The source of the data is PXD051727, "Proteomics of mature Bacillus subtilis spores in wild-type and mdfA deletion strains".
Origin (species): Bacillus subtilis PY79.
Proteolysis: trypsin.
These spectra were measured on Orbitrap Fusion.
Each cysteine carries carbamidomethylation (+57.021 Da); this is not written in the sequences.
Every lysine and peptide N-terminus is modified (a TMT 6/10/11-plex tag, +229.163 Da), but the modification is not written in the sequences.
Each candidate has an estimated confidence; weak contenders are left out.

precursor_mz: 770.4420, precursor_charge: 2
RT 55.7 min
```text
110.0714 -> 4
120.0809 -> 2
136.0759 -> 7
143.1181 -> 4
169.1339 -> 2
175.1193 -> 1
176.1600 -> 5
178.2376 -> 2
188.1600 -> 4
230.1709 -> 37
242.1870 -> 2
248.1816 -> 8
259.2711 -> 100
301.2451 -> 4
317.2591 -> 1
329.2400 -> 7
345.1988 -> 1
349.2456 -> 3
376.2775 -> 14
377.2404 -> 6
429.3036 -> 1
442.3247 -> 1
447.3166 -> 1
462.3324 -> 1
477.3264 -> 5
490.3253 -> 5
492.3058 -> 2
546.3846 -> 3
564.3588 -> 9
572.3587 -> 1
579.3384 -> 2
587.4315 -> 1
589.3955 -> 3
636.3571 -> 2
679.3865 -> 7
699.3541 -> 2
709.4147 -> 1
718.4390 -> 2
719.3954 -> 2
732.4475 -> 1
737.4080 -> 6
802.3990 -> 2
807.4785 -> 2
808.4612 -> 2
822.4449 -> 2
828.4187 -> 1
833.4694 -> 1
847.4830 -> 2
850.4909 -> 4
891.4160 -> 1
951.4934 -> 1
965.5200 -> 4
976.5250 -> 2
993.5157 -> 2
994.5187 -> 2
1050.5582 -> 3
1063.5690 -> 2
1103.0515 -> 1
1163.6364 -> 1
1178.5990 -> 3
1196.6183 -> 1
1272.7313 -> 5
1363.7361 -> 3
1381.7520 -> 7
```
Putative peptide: FIVEEESTK, 90%
Calculated mass: 1538.8598 Da
Backbone bonds with an ion: 8 of 8
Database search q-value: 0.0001
Source protein: Phosphoenolpyruvate carboxykinase (ATP) (pckA, P54418)
Protein positions: 62-70
Organism: Bacillus subtilis
Neutral mass: 1538.869 Da
Residues the ladder does not order: none
Marked peaks: 120.0809 imm. F, 230.1709 whole tag, 349.2456 a(1), 376.2775 y(1), 377.2404 b(1), 462.3324 a(2), 477.3264 y(2), 490.3253 b(2), 564.3588 y(3), 589.3955 b(3), 718.4390 b(4), 822.4449 y(5), 847.4830 b(5), 951.4934 y(6), 976.5250 b(6), 1050.5582 y(7), 1163.6364 y(8)